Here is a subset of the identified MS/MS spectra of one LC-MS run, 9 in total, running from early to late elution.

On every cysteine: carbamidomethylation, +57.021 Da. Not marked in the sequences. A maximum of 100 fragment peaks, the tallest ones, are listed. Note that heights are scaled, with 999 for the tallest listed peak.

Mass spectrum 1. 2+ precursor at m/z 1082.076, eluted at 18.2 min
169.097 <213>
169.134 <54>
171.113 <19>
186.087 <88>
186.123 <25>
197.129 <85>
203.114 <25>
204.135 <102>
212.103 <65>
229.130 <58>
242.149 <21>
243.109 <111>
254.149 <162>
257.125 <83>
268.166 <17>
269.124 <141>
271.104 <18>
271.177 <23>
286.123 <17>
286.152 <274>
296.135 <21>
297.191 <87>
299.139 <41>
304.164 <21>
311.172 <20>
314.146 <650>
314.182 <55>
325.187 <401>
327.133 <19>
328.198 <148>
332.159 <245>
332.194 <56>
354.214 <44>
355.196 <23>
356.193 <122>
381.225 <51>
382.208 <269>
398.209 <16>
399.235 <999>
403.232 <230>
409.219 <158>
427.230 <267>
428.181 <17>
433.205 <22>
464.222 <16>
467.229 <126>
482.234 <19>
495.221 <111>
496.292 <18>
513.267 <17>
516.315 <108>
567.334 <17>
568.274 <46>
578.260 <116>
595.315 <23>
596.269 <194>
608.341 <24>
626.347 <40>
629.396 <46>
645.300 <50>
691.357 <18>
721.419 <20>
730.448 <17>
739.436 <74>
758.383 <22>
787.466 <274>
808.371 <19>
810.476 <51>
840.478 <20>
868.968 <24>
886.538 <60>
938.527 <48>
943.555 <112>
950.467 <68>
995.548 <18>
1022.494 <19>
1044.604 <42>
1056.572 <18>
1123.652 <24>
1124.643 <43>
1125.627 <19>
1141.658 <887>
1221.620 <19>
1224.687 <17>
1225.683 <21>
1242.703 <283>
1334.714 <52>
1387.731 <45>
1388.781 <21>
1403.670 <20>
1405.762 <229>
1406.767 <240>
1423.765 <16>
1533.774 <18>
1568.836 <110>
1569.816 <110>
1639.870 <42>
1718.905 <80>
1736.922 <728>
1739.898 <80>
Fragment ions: 204.135: y2 +GK; 332.194: y3 +Q; 403.232: y4 +A; 516.315: y5 +I; 629.396: y6 +L; 730.448: y7 +T; 787.466: y8 +G; 886.538: y9 +V; 943.555: y10 +G; 1044.604: y11 +T; 1141.658: y12 +P; 1242.703: y13 +T; 1405.762: y14 +Y; 1568.836: y15 +Y; 1639.870: y16 +A; 1736.922: y17 +P; 868.968: y17++; 186.087: b3 +AGG; 257.125: b4 +A; 314.146: b5 +G; 427.230: b6 +I; 595.315: b8 +PA; 758.383: b9 +Y; 1022.494: b11 +YT; 186.123: y2-H2O; 314.182: y3-H2O; 1123.652: y12-H2O; 1124.643: y12-NH3; 1224.687: y13-H2O; 1225.683: y13-NH3; 1718.905: y17-H2O; 296.135: b5-H2O; 409.219: b6-H2O; 229.130: a4; 286.152: a5; 399.235: a6; 169.097: PA internal; 171.113: GI internal; 242.149: AGI internal; 243.109: GGAG internal; 268.166: GIP internal; 299.139: YY-CO internal; 327.133: YY internal; 332.159: PAY internal; 355.196: PTGV internal; 428.181: YYT internal; 495.221: PAYY internal; 513.267: PTGVGT internal; 596.269: PAYYT internal; 1406.767: y14 M+1
Leading candidate: AGGAGIPAYYTPTGVGTLIAQGK
Estimated probability: 99%
Next best: none in contention

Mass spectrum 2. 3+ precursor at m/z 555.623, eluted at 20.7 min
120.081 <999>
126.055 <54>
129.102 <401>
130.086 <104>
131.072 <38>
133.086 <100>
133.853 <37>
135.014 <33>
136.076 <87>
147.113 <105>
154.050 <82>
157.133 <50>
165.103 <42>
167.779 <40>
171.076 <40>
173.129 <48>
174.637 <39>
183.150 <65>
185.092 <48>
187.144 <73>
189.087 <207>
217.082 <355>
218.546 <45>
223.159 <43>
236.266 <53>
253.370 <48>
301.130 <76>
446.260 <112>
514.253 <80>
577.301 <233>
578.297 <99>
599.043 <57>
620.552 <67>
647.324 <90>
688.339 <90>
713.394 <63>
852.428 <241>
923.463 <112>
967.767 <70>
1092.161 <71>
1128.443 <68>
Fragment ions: 147.113: y1 +K; 446.260: y4 +GLE; 577.301: y5 +M; 852.428: y7 +FQ; 923.463: y8 +A; 217.082: b2 +SE; 129.102: y1-H2O; 130.086: y1-NH3; 688.339: y6-NH3; 514.253: b5-H2O; 189.087: a2; 120.081: imm(F)
Leading candidate: SEITTPLAFQMGLEK
Estimated probability: 90%
Next best: none in contention

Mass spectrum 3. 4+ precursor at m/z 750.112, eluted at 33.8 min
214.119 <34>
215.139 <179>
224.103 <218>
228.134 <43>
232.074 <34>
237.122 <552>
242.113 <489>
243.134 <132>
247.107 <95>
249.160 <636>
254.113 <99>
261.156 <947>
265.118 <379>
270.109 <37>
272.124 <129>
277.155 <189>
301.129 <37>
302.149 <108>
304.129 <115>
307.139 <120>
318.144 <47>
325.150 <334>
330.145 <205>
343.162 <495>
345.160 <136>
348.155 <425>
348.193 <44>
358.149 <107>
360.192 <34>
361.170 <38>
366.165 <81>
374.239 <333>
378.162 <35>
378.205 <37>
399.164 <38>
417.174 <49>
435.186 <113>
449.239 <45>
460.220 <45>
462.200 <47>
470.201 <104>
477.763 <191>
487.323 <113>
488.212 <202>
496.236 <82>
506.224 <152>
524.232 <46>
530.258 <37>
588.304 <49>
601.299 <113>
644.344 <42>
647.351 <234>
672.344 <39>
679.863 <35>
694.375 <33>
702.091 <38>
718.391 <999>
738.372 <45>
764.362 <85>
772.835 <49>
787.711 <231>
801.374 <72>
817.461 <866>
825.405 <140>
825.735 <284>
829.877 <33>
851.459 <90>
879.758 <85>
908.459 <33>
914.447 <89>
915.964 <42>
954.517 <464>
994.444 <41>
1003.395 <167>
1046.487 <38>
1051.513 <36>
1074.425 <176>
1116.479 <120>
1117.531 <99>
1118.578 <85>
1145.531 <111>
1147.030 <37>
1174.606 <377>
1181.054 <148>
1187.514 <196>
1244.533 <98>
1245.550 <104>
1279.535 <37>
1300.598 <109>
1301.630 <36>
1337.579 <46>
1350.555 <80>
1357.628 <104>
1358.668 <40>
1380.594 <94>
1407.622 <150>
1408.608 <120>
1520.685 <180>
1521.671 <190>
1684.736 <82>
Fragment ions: 261.156: y3 +GGK; 374.239: y4 +I; 487.323: y5 +L; 647.351: y6 +C; 718.391: y7 +A; 817.461: y8 +V; 954.517: y9 +H; 477.763: y9++; 1174.606: y11 +GY; 644.344: y12++ +I; 679.863: y13++ +A; 1145.531: y21++; 1181.054: y22++ +A; 787.711: y22+++; 825.405: y23+++ +I; 879.758: y24+++ +Y; 361.170: b4; 524.232: b5 +Y; 242.113: b3-H2O; 343.162: b4-H2O; 506.224: b5-H2O; 496.236: a5; 228.134: IGG internal; 232.074: AC internal; 237.122: TY-CO internal; 247.107: TY-H2O internal; 249.160: YI-CO internal; 265.118: TY internal; 277.155: YI internal; 301.129: YH internal; 345.160: ACL internal; 348.155: TTY-H2O internal; 348.193: YIA internal; 358.149: GYH internal; 360.192: TYI-H2O internal; 366.165: TTY internal; 378.205: TYI internal; 449.239: TYIA internal; 825.735: y23+++ M+1
Leading candidate: ASTTYIATDEDREGEAIGYHVACLIGGK
Estimated probability: 99%
Next best: none in contention

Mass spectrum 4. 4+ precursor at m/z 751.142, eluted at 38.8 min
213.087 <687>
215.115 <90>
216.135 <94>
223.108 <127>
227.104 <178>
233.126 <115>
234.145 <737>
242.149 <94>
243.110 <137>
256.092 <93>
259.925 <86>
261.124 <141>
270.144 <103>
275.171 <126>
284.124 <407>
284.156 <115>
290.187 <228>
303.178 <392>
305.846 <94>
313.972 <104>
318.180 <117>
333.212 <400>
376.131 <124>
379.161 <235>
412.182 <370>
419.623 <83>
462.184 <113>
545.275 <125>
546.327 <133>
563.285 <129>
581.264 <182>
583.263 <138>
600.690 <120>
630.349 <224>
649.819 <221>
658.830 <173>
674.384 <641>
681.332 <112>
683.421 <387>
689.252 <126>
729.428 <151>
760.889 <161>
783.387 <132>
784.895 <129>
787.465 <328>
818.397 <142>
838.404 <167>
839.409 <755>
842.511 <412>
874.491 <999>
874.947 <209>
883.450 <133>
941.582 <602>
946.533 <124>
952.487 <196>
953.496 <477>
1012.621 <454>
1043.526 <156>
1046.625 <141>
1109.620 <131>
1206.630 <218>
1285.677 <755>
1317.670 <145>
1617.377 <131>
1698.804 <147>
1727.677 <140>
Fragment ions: 234.145: y2 +SK; 333.212: y3 +V; 546.327: y5 +NV; 674.384: y6 +Q; 787.465: y7 +L; 874.491: y8 +S; 1285.677: y12; 1043.526: b9; 658.830: b12++ +TAT; 952.487: b27+++; 216.135: y2-H2O; 649.819: b12-H2O++; 284.124: PDA internal; 412.182: PDAQ internal
Leading candidate: KLGEHYDSITATISSLPDAQSLQNVVSK
Estimated probability: 90%
Next best: none in contention

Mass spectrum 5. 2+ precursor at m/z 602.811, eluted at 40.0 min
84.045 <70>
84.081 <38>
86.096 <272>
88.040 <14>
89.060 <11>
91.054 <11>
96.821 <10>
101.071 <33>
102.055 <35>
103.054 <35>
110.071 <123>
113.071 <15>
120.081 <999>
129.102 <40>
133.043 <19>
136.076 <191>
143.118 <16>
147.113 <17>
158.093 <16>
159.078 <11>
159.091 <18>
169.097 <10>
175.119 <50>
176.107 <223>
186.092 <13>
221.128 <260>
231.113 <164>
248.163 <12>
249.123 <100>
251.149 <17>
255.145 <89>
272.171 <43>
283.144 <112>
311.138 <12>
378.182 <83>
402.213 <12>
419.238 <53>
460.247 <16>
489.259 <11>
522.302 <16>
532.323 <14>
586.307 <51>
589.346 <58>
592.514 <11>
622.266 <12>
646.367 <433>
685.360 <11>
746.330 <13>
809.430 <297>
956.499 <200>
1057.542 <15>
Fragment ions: 175.119: y1 +R; 272.171: y2 +P; 419.238: y3 +F; 532.323: y4 +I; 589.346: y5 +G; 646.367: y6 +G; 809.430: y7 +Y; 956.499: y8 +F; 1057.542: y9 +T; 249.123: b2 +FT; 158.093: y1-NH3; 255.145: y2-NH3; 402.213: y3-NH3; 231.113: b2-H2O; 378.182: b3-H2O; 221.128: a2; 283.144: FY-CO internal; 311.138: FY internal; 86.096: imm(L/I); 120.081: imm(F); 136.076: imm(Y)
Leading candidate: FTFYGGIFPR
Estimated probability: 99%
Next best: none in contention

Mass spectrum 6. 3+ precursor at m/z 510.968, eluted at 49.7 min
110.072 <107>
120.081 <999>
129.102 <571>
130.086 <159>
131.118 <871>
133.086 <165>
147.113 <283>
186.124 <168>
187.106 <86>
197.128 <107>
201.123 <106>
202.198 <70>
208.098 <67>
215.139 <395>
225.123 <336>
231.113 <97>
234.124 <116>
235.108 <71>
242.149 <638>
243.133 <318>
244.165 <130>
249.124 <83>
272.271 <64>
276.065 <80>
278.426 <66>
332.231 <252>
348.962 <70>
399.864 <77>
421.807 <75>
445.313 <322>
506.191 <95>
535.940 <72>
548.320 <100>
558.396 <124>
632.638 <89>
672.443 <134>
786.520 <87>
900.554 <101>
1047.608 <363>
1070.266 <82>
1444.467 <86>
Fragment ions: 147.113: y1 +K; 332.231: y3 +GK; 445.313: y4 +L; 558.396: y5 +L; 672.443: y6 +N; 900.554: y8 +DL; 1047.608: y9 +F; 242.149: b2 +LQ; 129.102: y1-H2O; 130.086: y1-NH3; 225.123: b2-NH3; 186.124: GK internal; 215.139: IE-CO internal; 243.133: IE internal; 120.081: imm(F)
Leading candidate: LQIEFDLNLLGKK
Estimated probability: 99%
Next best: none in contention

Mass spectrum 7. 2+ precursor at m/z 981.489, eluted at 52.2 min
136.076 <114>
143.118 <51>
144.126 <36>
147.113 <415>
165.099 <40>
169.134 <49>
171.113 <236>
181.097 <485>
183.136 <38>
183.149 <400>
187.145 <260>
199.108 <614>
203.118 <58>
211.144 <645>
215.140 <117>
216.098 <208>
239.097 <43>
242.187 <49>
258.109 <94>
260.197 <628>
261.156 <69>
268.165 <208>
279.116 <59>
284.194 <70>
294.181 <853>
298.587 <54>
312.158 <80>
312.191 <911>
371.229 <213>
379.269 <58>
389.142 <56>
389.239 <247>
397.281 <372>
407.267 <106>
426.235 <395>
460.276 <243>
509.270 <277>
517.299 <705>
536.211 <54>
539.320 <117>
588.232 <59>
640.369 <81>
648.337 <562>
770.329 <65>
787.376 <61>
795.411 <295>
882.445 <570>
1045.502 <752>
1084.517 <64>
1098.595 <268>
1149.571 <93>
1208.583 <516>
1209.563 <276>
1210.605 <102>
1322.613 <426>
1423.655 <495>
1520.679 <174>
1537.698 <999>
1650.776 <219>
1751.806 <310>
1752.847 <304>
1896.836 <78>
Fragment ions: 147.113: y1 +K; 260.197: y2 +L; 389.239: y3 +E; 460.276: y4 +A; 517.299: y5 +G; 648.337: y6 +M; 795.411: y7 +F; 882.445: y8 +S; 1045.502: y9 +Y; 1322.613: y11 +NY; 1423.655: y12 +T; 1537.698: y13 +N; 1650.776: y14 +I; 211.144: b2 +IP; 312.191: b3 +T; 539.320: b5 +IN; 640.369: b6 +T; 242.187: y2-H2O; 371.229: y3-H2O; 1520.679: y13-NH3; 294.181: b3-H2O; 407.267: b4-H2O; 183.149: a2; 284.194: a3; 171.113: PT-CO internal; 181.097: PT-H2O internal; 187.145: TI-CO internal; 199.108: PT internal; 215.140: TI internal; 216.098: NT internal; 258.109: GAE internal; 279.116: FM internal; 426.235: PTIN internal; 136.076: imm(Y)
Leading candidate: IPTINTNYYSFMGAELK
Estimated probability: 99%
Next best: none in contention

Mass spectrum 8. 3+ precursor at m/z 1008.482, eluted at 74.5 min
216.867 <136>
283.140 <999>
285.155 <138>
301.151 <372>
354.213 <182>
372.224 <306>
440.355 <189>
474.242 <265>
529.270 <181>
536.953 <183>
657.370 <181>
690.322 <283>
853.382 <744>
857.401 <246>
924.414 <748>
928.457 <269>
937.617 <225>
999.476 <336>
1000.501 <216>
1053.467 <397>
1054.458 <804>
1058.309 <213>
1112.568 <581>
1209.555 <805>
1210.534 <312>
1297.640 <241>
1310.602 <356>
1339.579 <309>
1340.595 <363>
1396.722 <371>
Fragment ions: 474.242: y4; 690.322: y6 +TD; 853.382: y7 +Y; 924.414: y8 +A; 1053.467: y9 +E; 1209.555: y11 +GV; 1310.602: y12 +T; 857.401: b8; 928.457: b9 +A; 999.476: b10 +A; 1112.568: b11 +I; 1297.640: b13 +NA; 1396.722: b14 +V; 285.155: NAV internal
Leading candidate: NDSDGRLVAAINAVTSETGVEAYTDQNGR
Estimated probability: 90%
Next best: none in contention

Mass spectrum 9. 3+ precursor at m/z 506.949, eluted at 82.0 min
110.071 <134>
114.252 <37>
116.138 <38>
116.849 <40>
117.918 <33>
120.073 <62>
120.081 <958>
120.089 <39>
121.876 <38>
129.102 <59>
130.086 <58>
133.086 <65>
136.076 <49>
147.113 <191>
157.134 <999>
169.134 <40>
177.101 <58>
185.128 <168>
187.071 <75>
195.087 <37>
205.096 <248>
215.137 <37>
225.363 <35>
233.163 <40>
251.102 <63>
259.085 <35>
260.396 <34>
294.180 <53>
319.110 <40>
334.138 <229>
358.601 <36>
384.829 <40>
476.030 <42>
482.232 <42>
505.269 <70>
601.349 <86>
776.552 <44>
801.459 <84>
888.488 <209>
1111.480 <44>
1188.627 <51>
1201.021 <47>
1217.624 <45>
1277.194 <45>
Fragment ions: 147.113: y1 +K; 294.180: y2 +F; 601.349: y5 +GHL; 801.459: y7 +SL; 888.488: y8 +S; 185.128: b2 +AI; 129.102: y1-H2O; 130.086: y1-NH3; 157.134: a2; 177.101: FG-CO internal; 187.071: GE internal; 195.087: GH internal; 205.096: FG internal; 334.138: FGE internal; 110.071: imm(H); 120.081: imm(F)
Leading candidate: AIFGELSSLGHLFK
Estimated probability: 90%
Next best: none in contention

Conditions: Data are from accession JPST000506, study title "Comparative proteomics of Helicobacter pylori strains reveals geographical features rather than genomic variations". The protease used was trypsin.